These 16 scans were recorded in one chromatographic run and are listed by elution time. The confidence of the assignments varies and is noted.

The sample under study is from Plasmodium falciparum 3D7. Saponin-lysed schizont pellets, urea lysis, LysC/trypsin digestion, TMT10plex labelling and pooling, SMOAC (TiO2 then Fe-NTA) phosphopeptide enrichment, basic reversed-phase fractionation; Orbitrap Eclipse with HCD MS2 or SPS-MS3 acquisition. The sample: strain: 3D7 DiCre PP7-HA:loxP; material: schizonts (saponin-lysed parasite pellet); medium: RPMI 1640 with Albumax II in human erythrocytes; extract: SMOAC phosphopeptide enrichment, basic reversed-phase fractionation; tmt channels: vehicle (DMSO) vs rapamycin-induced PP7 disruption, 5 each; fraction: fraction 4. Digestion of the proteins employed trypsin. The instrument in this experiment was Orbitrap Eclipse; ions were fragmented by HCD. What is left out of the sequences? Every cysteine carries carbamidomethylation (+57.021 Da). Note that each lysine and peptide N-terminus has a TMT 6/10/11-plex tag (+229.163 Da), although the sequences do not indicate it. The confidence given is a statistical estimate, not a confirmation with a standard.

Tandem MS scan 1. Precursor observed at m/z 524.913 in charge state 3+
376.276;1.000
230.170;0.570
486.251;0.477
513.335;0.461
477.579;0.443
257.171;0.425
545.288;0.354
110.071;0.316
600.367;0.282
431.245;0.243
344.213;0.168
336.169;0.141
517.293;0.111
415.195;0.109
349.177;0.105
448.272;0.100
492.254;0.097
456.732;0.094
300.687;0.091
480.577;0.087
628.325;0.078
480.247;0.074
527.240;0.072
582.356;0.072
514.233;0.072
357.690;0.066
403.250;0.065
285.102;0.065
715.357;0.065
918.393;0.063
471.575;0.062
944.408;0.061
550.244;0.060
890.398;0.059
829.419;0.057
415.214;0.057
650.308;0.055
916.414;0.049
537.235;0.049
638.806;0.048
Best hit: NSNTS(+79.97)CSHK
How sure: 95%
Competing matches: NSNT(+79.97)SCSHK (5%)
Share of listed intensity explained: 66% | Bonds covered: 6 of 8 | Precursor neutral mass: 1571.717 Da
Assigned peaks (first sequence):
| m/z | ion |
|---|---|
| 376.276 | y1 |
| 230.170 | cleaved tag |
| 513.335 | y2 |
| 257.171 | y2(2+) |
| 545.288 | b3 |
| 110.071 | immonium H |
| 600.367 | y3 |
| 431.245 | b2 |
| 344.213 | b1 |
| 517.293 | a3 |
| 492.254 | prec-H3PO4(3+) |
| 300.687 | y3(2+) |
| 628.325 | b4-H2O |
| 582.356 | y3-H2O |
| 403.250 | a2 |
| 715.357 | b5-H3PO4 |
| 550.244 | b8-H3PO4(2+) |
| 829.419 | y5-H3PO4 |
| 415.214 | y5-H3PO4(2+) |

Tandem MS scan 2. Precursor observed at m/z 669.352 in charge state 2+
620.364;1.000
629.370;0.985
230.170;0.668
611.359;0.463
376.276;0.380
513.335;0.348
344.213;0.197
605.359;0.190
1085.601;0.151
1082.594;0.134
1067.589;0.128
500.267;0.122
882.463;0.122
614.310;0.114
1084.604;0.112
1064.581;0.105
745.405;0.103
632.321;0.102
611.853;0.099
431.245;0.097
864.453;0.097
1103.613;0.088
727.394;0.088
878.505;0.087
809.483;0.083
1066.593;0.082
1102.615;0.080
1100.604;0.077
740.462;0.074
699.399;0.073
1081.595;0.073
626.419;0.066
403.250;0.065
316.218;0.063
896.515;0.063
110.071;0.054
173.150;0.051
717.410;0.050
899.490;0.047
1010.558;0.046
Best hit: NSS(+79.97)NIHK
How sure: 99%
Share of listed intensity explained: 51% | Bonds covered: 6 of 6 | Precursor neutral mass: 1336.689 Da
Assigned peaks:
| m/z | ion |
|---|---|
| 620.364 | prec-H3PO4(2+) |
| 230.170 | cleaved tag |
| 376.276 | y1 |
| 513.335 | y2 |
| 344.213 | b1 |
| 500.267 | b3-H3PO4 |
| 614.310 | b4-H3PO4 |
| 431.245 | b2 |
| 864.453 | b6-H3PO4 |
| 727.394 | b5-H3PO4 |
| 809.483 | y5-H3PO4 |
| 740.462 | y4 |
| 626.419 | y3 |
| 403.250 | a2 |
| 316.218 | a1 |
| 896.515 | y6-H3PO4 |
| 110.071 | immonium H |

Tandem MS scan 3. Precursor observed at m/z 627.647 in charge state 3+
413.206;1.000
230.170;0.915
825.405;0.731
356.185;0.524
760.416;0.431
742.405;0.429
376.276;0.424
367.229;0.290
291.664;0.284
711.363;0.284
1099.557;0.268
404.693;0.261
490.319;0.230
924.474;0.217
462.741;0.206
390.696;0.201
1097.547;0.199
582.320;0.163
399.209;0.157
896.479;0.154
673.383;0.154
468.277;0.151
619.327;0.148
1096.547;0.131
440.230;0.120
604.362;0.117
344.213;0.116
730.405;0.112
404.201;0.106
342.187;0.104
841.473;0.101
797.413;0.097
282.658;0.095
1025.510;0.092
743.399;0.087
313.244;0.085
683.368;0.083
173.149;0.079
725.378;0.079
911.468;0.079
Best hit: HTNENVVSS(+79.97)NNK
How sure: 85%
Competing matches: HTNENVVS(+79.97)SNNK (15%)
Share of listed intensity explained: 73% | Bonds covered: 9 of 11 | Precursor neutral mass: 1879.919 Da
Assigned peaks (first sequence):
| m/z | ion |
|---|---|
| 413.206 | b5(2+) |
| 230.170 | cleaved tag |
| 825.405 | b5 |
| 356.185 | b4(2+) |
| 760.416 | y5-H3PO4 |
| 376.276 | y1 |
| 367.229 | b1 |
| 291.664 | b3(2+) |
| 711.363 | b4 |
| 404.693 | b5-NH3(2+) |
| 490.319 | y2 |
| 924.474 | b6 |
| 462.741 | b6(2+) |
| 582.320 | b3 |
| 896.479 | a6 |
| 673.383 | y4-H3PO4 |
| 468.277 | b2 |
| 604.362 | y3 |
| 404.201 | b5-H2O(2+) |
| 797.413 | a5 |
| 282.658 | b3-H2O(2+) |
| 683.368 | a4 |

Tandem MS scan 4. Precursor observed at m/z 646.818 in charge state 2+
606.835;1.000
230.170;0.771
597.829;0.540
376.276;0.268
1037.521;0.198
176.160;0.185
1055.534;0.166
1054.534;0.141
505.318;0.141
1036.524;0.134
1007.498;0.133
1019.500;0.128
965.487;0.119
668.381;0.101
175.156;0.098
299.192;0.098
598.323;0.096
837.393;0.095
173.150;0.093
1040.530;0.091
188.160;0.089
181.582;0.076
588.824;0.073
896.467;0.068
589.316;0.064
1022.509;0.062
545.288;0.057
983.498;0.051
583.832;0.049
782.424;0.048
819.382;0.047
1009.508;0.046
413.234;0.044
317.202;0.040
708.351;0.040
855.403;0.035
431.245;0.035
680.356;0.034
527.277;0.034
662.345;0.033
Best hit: S(+79.97)GYGNEK
How sure: 85%
Competing matches: S(+79.97)GGYNEK (10%)
Share of listed intensity explained: 33% | Bonds covered: 3 of 6 | Precursor neutral mass: 1291.621 Da
Assigned peaks (first sequence):
| m/z | ion |
|---|---|
| 230.170 | cleaved tag |
| 597.829 | prec-H3PO4(2+) |
| 376.276 | y1 |
| 505.318 | y2 |
| 896.467 | y6 |
| 819.382 | b6-H3PO4 |

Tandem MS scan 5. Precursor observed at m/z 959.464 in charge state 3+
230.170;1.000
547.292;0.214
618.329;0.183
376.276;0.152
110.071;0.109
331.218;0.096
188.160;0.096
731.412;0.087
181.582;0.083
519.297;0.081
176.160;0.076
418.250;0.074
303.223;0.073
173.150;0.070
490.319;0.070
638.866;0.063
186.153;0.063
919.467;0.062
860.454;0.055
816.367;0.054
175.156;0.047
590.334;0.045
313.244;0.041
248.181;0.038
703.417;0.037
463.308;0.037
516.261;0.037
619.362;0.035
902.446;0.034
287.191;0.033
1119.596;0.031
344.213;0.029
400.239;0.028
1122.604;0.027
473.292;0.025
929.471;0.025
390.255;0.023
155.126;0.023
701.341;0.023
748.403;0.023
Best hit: TSEALES(+79.97)TENNDKGNEENK
How sure: 75%
Competing matches: TSEALEST(+79.97)ENNDKGNEENK (25%)
Precursor neutral mass: 2875.370 Da
Assigned peaks (first sequence):
| m/z | ion |
|---|---|
| 230.170 | cleaved tag |
| 547.292 | b3 |
| 618.329 | b4 |
| 376.276 | y1 |
| 331.218 | b1 |
| 731.412 | b5 |
| 519.297 | a3 |
| 418.250 | b2 |
| 303.223 | a1 |
| 490.319 | y2 |
| 638.866 | y7(2+) |
| 919.467 | y6 |
| 860.454 | b6 |
| 590.334 | a4 |
| 703.417 | a5 |
| 619.362 | y3 |
| 902.446 | y6-NH3 |
| 400.239 | b2-H2O |
| 473.292 | y2-NH3 |
| 929.471 | b7-H3PO4 |
| 390.255 | a2 |
| 748.403 | y4 |

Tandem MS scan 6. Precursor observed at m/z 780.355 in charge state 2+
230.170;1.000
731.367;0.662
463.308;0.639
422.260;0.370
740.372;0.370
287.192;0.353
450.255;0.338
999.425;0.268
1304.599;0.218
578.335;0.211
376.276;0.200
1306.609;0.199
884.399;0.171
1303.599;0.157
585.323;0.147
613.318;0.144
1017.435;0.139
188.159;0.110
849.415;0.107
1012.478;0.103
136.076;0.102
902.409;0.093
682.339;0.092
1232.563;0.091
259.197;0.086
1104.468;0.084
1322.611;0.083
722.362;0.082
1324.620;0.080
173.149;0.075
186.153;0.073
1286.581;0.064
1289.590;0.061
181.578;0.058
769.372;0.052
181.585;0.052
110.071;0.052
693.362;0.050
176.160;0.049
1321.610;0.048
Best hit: GYYS(+79.97)SDDSK
How sure: 50%
Competing matches: GYYSS(+79.97)DDSK (50%)
Precursor neutral mass: 1558.695 Da
Assigned peaks (first sequence):
| m/z | ion |
|---|---|
| 230.170 | cleaved tag |
| 731.367 | prec-H3PO4(2+) |
| 463.308 | y2 |
| 422.260 | a2 |
| 287.192 | b1 |
| 450.255 | b2 |
| 999.425 | b7-H3PO4 |
| 578.335 | y3 |
| 376.276 | y1 |
| 884.399 | b6-H3PO4 |
| 585.323 | a3 |
| 613.318 | b3 |
| 849.415 | y6-H3PO4 |
| 1012.478 | y7-H3PO4 |
| 136.076 | immonium Y |
| 682.339 | b4-H3PO4 |
| 259.197 | a1 |
| 769.372 | b5-H3PO4 |
| 693.362 | y4 |

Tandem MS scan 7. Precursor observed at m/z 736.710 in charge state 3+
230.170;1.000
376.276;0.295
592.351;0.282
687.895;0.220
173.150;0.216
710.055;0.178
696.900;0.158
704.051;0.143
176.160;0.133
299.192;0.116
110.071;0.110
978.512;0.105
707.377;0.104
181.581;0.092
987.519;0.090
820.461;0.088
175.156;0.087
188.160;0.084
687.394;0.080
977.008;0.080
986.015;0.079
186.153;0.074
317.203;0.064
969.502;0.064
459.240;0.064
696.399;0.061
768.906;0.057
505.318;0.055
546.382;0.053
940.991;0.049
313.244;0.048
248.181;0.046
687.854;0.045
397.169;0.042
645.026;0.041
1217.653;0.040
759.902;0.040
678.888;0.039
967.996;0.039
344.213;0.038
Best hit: S(+79.97)YENNNKLDSEK
How sure: 65%
Competing matches: SY(+79.97)ENNNKLDSEK (35%)
Precursor neutral mass: 2207.108 Da
Assigned peaks (first sequence):
| m/z | ion |
|---|---|
| 230.170 | cleaved tag |
| 376.276 | y1 |
| 592.351 | y3 |
| 704.051 | prec-H3PO4(3+) |
| 707.377 | y4 |
| 820.461 | y5 |
| 505.318 | y2 |
| 397.169 | b1 |
| 759.902 | b9-H3PO4(2+) |

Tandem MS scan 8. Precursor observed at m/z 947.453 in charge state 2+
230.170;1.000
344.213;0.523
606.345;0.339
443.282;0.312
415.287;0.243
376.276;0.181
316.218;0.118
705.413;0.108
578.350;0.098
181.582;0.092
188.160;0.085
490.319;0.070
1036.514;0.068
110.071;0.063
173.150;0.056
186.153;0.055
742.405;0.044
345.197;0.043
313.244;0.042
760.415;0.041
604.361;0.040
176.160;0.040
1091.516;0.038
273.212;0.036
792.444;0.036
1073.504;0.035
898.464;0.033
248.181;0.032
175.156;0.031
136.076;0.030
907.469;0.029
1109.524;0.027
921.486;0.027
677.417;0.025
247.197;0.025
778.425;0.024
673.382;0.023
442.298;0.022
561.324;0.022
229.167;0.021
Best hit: NVYVSEDSS(+79.97)NNK
How sure: 75%
Competing matches: NVYVSEDS(+79.97)SNNK (25%)
Precursor neutral mass: 1892.891 Da
Assigned peaks (first sequence):
| m/z | ion |
|---|---|
| 230.170 | cleaved tag |
| 344.213 | b1 |
| 606.345 | b3 |
| 443.282 | b2 |
| 415.287 | a2 |
| 376.276 | y1 |
| 316.218 | a1 |
| 705.413 | b4 |
| 578.350 | a3 |
| 490.319 | y2 |
| 1036.514 | b7 |
| 760.415 | y5-H3PO4 |
| 604.361 | y3 |
| 1091.516 | y8-H3PO4 |
| 792.444 | b5 |
| 898.464 | prec-H3PO4(2+) |
| 136.076 | immonium Y |
| 921.486 | b6 |
| 677.417 | a4 |
| 673.382 | y4-H3PO4 |

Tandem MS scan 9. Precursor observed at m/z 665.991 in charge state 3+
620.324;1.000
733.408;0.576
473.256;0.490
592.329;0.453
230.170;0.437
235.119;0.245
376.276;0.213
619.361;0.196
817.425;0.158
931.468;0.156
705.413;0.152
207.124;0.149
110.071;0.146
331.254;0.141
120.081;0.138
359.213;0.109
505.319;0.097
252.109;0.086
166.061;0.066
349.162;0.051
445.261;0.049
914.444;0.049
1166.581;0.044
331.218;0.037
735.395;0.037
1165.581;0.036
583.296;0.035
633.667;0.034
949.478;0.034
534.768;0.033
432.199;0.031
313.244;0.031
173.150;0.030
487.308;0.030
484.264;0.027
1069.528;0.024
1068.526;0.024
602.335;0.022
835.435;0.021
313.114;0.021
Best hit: ENFIPHNT(+79.97)DNEK
How sure: 99%
Share of listed intensity explained: 91% | Bonds covered: 8 of 11 | Precursor neutral mass: 1994.951 Da
Assigned peaks:
| m/z | ion |
|---|---|
| 620.324 | b3 |
| 733.408 | b4 |
| 473.256 | b2 |
| 592.329 | a3 |
| 230.170 | cleaved tag |
| 235.119 | int(PH) |
| 376.276 | y1 |
| 619.361 | y3 |
| 817.425 | y5-H3PO4 |
| 931.468 | y6-H3PO4 |
| 705.413 | a4 |
| 207.124 | int(PH-CO) |
| 110.071 | immonium H |
| 120.081 | immonium F |
| 359.213 | b1 |
| 505.319 | y2 |
| 252.109 | int(HN) |
| 349.162 | int(PHN) |
| 445.261 | a2 |
| 1166.581 | y8-H3PO4 13C |
| 331.218 | a1 |
| 1165.581 | y8-H3PO4 |
| 583.296 | y8-H3PO4(2+) |
| 534.768 | y7-H3PO4(2+) |
| 487.308 | y2-H2O |
| 484.264 | b6(2+) |
| 1069.528 | y7-H3PO4 13C |
| 1068.526 | y7-H3PO4 |
| 602.335 | y3-NH3 |

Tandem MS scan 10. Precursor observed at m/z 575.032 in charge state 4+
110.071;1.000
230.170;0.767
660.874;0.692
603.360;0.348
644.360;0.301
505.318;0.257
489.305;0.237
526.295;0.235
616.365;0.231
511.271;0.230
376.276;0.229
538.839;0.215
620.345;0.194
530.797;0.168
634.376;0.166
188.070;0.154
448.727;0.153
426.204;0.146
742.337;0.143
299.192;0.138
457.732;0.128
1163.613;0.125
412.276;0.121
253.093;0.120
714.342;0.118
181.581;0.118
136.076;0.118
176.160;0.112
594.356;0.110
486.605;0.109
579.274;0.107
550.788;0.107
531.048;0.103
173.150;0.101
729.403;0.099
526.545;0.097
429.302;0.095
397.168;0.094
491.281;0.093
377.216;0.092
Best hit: S(+79.97)LS(+79.97)YHDEVKDEK
How sure: 98%
Share of listed intensity explained: 61% | Bonds covered: 9 of 11 | Precursor neutral mass: 2296.099 Da
Assigned peaks:
| m/z | ion |
|---|---|
| 110.071 | immonium H |
| 230.170 | cleaved tag |
| 660.874 | y7(2+) |
| 603.360 | y6(2+) |
| 505.318 | y2 |
| 489.305 | y4(2+) |
| 376.276 | y1 |
| 538.839 | y5(2+) |
| 620.345 | y3 |
| 742.337 | b4-H3PO4 |
| 412.276 | b2-H3PO4 |
| 253.093 | int(HD) |
| 136.076 | immonium Y |
| 594.356 | y6-H2O(2+) |
| 486.605 | y8(3+) |
| 579.274 | b3-H3PO4 |
| 729.403 | y8(2+) |
| 397.168 | b1 |

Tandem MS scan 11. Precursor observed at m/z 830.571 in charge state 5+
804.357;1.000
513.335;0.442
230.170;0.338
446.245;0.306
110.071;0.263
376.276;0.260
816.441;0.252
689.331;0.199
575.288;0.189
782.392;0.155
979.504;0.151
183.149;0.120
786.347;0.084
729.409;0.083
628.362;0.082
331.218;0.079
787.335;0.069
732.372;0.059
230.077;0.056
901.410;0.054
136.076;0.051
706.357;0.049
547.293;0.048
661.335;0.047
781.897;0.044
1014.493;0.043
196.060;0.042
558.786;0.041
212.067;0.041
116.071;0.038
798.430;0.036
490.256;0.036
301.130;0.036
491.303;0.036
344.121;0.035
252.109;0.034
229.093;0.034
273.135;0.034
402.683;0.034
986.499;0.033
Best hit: TDENDPINNDNLNNTRNFS(+79.97)YEENHYSTDHK
How sure: 50%
Competing matches: TDENDPINNDNLNNT(+79.97)RNFSYEENHYSTDHK (30%); TDENDPINNDNLNNTRNFSY(+79.97)EENHYSTDHK (10%)
Precursor neutral mass: 4147.819 Da
Assigned peaks (first sequence):
| m/z | ion |
|---|---|
| 804.357 | b5 |
| 513.335 | y2 |
| 230.170 | cleaved tag |
| 446.245 | b2 |
| 110.071 | immonium H |
| 376.276 | y1 |
| 816.441 | y5 |
| 689.331 | b4 |
| 575.288 | b3 |
| 979.504 | y6 |
| 786.347 | b5-H2O |
| 729.409 | y4 |
| 628.362 | y3 |
| 331.218 | b1 |
| 787.335 | b5-NH3 |
| 230.077 | int(ND) |
| 901.410 | b6 |
| 136.076 | immonium Y |
| 547.293 | a3 |
| 661.335 | a4 |
| 1014.493 | b7 |
| 558.786 | y7(2+) |
| 798.430 | y5-H2O |
| 490.256 | y6(2+) |
| 301.130 | int(HY) |
| 344.121 | int(NND) |
| 252.109 | int(NH) |
| 229.093 | int(NN) |
| 273.135 | int(HY-CO) |
| 986.499 | a7 |

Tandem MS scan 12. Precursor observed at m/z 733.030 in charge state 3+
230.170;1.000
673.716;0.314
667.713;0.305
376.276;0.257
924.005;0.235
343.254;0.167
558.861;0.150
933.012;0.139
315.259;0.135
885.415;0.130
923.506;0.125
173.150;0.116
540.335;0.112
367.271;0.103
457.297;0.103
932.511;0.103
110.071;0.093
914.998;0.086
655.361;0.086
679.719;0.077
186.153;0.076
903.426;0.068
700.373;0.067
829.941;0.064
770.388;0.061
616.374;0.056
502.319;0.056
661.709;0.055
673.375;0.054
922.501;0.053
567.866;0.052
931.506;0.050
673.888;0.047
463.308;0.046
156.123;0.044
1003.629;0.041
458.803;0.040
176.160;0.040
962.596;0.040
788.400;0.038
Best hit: INT(+79.97)DDDLSNS(+79.97)KK
How sure: 50%
Competing matches: INT(+79.97)DDDLS(+79.97)NSKK (45%)
Precursor neutral mass: 2196.068 Da
Assigned peaks (first sequence):
| m/z | ion |
|---|---|
| 230.170 | cleaved tag |
| 376.276 | y1 |
| 343.254 | b1 |
| 558.861 | y6-H3PO4(2+) |
| 315.259 | a1 |
| 885.415 | b6-H3PO4 |
| 540.335 | b3-H3PO4 |
| 367.271 | y2(2+) |
| 457.297 | b2 |
| 655.361 | b4-H3PO4 |
| 700.373 | prec-H3PO4(3+) |
| 770.388 | b5-H3PO4 |
| 616.374 | y7-H3PO4(2+) |
| 502.319 | y5-H3PO4(2+) |
| 673.888 | y8-H3PO4(2+) |
| 1003.629 | y5-H3PO4 |
| 458.803 | y4-H3PO4(2+) |

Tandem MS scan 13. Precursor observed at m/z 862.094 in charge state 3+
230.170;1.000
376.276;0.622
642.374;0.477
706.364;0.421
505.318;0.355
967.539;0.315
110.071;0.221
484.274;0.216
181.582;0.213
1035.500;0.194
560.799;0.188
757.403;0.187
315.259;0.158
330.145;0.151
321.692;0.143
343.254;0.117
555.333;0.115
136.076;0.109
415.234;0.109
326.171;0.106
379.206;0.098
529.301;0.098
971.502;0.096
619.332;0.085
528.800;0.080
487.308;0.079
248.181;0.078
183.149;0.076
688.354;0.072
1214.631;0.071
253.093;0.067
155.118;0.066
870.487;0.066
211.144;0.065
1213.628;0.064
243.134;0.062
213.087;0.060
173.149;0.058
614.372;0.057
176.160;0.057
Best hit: IM(+15.99)ESPYS(+79.97)IELEPLDHEK
How sure: 90%
Share of listed intensity explained: 79% | Bonds covered: 9 of 16 | Precursor neutral mass: 2583.260 Da
Assigned peaks:
| m/z | ion |
|---|---|
| 230.170 | cleaved tag |
| 376.276 | y1 |
| 642.374 | y3 |
| 706.364 | b4 |
| 505.318 | y2 |
| 967.539 | y6 |
| 110.071 | immonium H |
| 484.274 | y6(2+) |
| 1035.500 | b7-H3PO4 |
| 757.403 | y4 |
| 315.259 | a1 |
| 321.692 | y3(2+) |
| 343.254 | b1 |
| 555.333 | b3-CH4SO |
| 136.076 | immonium Y |
| 326.171 | int(PLD) |
| 379.206 | y4(2+) |
| 619.332 | b3 |
| 487.308 | y2-H2O |
| 183.149 | int(PL-CO) |
| 688.354 | b4-H2O |
| 253.093 | int(DH) |
| 870.487 | y5 |
| 211.144 | int(PL) |
| 243.134 | int(IE) |

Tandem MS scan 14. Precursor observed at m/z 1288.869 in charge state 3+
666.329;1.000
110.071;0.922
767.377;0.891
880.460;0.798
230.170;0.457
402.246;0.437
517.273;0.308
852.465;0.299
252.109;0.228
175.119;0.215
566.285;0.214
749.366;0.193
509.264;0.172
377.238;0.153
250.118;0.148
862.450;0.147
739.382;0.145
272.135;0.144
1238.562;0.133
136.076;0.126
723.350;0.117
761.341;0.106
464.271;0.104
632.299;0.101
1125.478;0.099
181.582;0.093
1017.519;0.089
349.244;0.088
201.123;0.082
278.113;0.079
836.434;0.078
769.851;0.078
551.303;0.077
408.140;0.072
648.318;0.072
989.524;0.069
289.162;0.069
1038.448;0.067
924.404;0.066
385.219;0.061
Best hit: FSSDTLHNYEDIDS(+79.97)TESTCDLSNYEDDLNR
How sure: 30%
Competing matches: FSSDTLHNYEDIDSTES(+79.97)TCDLSNYEDDLNR (30%); FSSDTLHNYEDIDSTEST(+79.97)CDLSNYEDDLNR (20%); FSSDTLHNYEDIDST(+79.97)ESTCDLSNYEDDLNR (15%)
Precursor neutral mass: 3863.585 Da
Assigned peaks (first sequence):
| m/z | ion |
|---|---|
| 666.329 | b4 |
| 110.071 | immonium H |
| 767.377 | b5 |
| 880.460 | b6 |
| 230.170 | cleaved tag |
| 402.246 | y3 |
| 517.273 | y4 |
| 852.465 | a6 |
| 252.109 | int(HN) |
| 175.119 | y1 |
| 566.285 | b8(2+) |
| 749.366 | b5-H2O |
| 509.264 | b7(2+) |
| 377.238 | b1 |
| 250.118 | int(NY-CO) |
| 862.450 | b6-H2O |
| 739.382 | a5 |
| 272.135 | y2-NH3 |
| 1238.562 | y10 |
| 136.076 | immonium Y |
| 761.341 | y6 |
| 464.271 | b2 |
| 632.299 | y5 |
| 1125.478 | y9 |
| 1017.519 | b7 |
| 349.244 | a1 |
| 201.123 | int(LS) |
| 278.113 | int(NY) |
| 769.851 | b11(2+) |
| 551.303 | b3 |
| 408.140 | int(YED) |
| 648.318 | b4-H2O |
| 989.524 | a7 |
| 289.162 | y2 |
| 1038.448 | y8 |
| 924.404 | y7 |
| 385.219 | y3-NH3 |

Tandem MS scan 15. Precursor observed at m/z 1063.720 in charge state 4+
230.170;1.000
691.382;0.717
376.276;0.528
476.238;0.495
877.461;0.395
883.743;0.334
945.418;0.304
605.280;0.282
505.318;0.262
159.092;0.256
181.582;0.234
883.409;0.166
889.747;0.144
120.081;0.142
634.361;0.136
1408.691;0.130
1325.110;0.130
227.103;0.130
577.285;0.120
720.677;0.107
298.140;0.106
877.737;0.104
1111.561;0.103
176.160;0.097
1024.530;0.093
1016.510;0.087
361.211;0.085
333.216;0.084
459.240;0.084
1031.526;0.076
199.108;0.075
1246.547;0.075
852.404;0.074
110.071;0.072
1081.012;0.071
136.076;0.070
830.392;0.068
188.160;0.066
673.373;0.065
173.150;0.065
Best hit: MDEPQDYGKS(+79.97)NS(+79.97)RNDEMLDPEASFWGEEK
How sure: 40%
Competing matches: MDEPQDY(+79.97)GKS(+79.97)NSRNDEMLDPEASFWGEEK (25%); MDEPQDY(+79.97)GKSNS(+79.97)RNDEMLDPEASFWGEEK (25%)
Precursor neutral mass: 4250.851 Da
Assigned peaks (first sequence):
| m/z | ion |
|---|---|
| 230.170 | cleaved tag |
| 691.382 | y4 |
| 376.276 | y1 |
| 476.238 | b2 |
| 877.461 | y5 |
| 945.418 | b6 |
| 605.280 | b3 |
| 505.318 | y2 |
| 159.092 | immonium W |
| 120.081 | immonium F |
| 634.361 | y3 |
| 1408.691 | y10 |
| 227.103 | int(EP) |
| 577.285 | a3 |
| 298.140 | int(PEA) |
| 1111.561 | y7 |
| 1024.530 | y6 |
| 361.211 | b1 |
| 333.216 | a1 |
| 199.108 | int(EP-CO) |
| 136.076 | immonium Y |
| 830.392 | b5 |
| 673.373 | y4-H2O |

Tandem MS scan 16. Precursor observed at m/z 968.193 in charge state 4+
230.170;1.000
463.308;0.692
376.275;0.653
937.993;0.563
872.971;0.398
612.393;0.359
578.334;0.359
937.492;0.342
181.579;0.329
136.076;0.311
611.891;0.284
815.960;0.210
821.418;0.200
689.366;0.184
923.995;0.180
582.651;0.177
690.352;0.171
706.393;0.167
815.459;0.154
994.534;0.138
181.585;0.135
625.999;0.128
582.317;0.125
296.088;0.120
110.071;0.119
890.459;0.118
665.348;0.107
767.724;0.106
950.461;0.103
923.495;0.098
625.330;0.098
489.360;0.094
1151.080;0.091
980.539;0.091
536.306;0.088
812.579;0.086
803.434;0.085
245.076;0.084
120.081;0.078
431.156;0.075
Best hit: KKYDYEDDEIES(+79.97)DYDDEEDQDSK
How sure: 60%
Competing matches: KKYDYEDDEIESDY(+79.97)DDEEDQDSK (30%)
Precursor neutral mass: 3868.743 Da
Assigned peaks (first sequence):
| m/z | ion |
|---|---|
| 230.170 | cleaved tag |
| 463.308 | y2 |
| 376.275 | y1 |
| 937.993 | b9(2+) 13C |
| 872.971 | b8(2+) |
| 612.393 | b4(2+) 13C |
| 578.334 | y3 |
| 937.492 | b9(2+) |
| 136.076 | immonium Y |
| 611.891 | b4(2+) |
| 815.960 | b7(2+) 13C |
| 821.418 | y5 |
| 689.366 | y4-NH3 |
| 582.651 | b8(3+) 13C |
| 706.393 | y4 |
| 815.459 | b7(2+) |
| 582.317 | b8(3+) |
| 950.461 | y6 |
| 625.330 | b9(3+) |
| 245.076 | int(ED) |